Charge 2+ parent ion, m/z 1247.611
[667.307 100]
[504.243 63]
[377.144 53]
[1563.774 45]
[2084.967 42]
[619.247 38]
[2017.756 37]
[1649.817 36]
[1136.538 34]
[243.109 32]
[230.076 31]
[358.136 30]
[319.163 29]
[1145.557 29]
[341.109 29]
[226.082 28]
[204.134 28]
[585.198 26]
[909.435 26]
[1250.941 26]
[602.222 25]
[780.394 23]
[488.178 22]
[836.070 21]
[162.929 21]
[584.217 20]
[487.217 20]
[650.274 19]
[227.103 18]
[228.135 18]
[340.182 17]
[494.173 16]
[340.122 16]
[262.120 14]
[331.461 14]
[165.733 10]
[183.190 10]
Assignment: INQDNFLSPEISGGIELYNADGK (90%)
Mods: none; Share of listed intensity explained: 42%; Bonds covered: 8 of 22; Residues whose order the peaks leave open: I1-N2, Q3-L7, S8-I15, N19-A20, G22-K23
Identified fragments: 204.134 [y2], 228.135 [b2], 319.163 [y3], 358.136 [internal-NQD], 377.144 [internal-DNF], 487.217 [y5-NH3], 504.243 [y5], 650.274 [y6-NH3], 667.307 [y6], 780.394 [y7], 909.435 [y8], 1649.817 [y16]

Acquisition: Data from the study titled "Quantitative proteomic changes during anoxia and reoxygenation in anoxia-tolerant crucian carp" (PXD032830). Peptides were produced with trypsin as the protease. The peptides were measured on Q Exactive.